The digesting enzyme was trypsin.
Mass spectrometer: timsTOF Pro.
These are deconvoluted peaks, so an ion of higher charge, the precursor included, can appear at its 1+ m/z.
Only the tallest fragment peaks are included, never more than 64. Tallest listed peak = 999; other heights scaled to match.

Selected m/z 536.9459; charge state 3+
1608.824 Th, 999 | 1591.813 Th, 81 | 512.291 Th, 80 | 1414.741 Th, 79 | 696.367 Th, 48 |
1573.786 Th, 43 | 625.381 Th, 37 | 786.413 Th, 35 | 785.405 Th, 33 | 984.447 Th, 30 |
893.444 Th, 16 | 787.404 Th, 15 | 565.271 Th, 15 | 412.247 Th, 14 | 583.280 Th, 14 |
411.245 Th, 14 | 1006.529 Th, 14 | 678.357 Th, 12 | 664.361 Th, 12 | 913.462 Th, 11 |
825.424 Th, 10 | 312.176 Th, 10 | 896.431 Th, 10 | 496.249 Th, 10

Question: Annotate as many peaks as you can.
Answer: {"y2": 312.18, "y3": 411.25, "y4": 512.29, "y5": 625.38, "y6": 785.41, "y7": 913.46, "y10 2+": 664.36, "y11": 1414.74, "b4": 496.25, "b5": 583.28, "b6": 696.37, "b8": 984.45, "y7-NH3": 896.43, "b5-H2O": 565.27, "b6-H2O": 678.36, "prec": 1608.82}

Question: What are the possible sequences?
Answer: GHSK(hib)SIQC(cam)LTVHR, probable

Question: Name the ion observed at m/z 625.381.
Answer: The peak at m/z 625.381 belongs to y5, i.e. the last 5 residues (LTVHR), charge 1+.

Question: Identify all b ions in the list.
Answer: b4, b5, b6 and b8.

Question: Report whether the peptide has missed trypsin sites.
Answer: There are none.

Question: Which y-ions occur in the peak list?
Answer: y2, y3, y4, y5, y6, y7, y10 and y11.